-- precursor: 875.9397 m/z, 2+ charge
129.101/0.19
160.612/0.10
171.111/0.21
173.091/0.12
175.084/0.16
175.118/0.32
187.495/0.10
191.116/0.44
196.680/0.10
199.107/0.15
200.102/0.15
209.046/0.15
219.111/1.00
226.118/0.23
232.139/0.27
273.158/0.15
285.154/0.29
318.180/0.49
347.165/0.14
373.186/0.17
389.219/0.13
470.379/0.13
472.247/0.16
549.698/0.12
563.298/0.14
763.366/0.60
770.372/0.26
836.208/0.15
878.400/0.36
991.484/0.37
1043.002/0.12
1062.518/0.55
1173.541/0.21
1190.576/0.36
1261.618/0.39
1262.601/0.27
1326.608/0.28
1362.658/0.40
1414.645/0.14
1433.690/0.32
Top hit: AFVATAQALDAEMKER (99%)
Chemical formula: C75H123N21O25S | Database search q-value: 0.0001 | From protein: Adenosylcobinamide kinase (cobP, A0A0K2GAN4) | Taxon: Nitrospira moscoviensis | Precursor neutral mass: 1749.865 Da | Order not fixed by the main ion series: A1-F2, A11-E12, M13-E15
Ions assigned: 171.111 is internal VA, 173.091 is internal AT, 175.118 is y(1), 191.116 is a(2), 200.102 is internal AQ, 219.111 is b(2), 318.180 is b(3), 389.219 is b(4), 472.247 is b(5)-H2O, 563.298 is y(4), 763.366 is y(6), 878.400 is y(7), 991.484 is y(8), 1062.518 is y(9), 1173.541 is y(10)-NH3, 1190.576 is y(10), 1261.618 is y(11), 1362.658 is y(12), 1433.690 is y(13)

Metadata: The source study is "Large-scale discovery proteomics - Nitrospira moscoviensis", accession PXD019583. Source organism: Nitrospira moscoviensis. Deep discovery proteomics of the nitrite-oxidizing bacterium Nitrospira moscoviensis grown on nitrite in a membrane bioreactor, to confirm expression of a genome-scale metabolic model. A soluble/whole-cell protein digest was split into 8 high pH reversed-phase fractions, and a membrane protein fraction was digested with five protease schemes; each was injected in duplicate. Sample conditions: run type: fraction series; strain: M-1; genome: NZ_CP011801.1; material: cells; medium: NOB mineral salts medium with nitrite; setting: membrane bioreactor, steady state; extract: soluble protein fraction, high pH reversed-phase fractionated; fraction: high pH fraction 4. Peptides were generated by digestion with trypsin. Acquired on Q Exactive.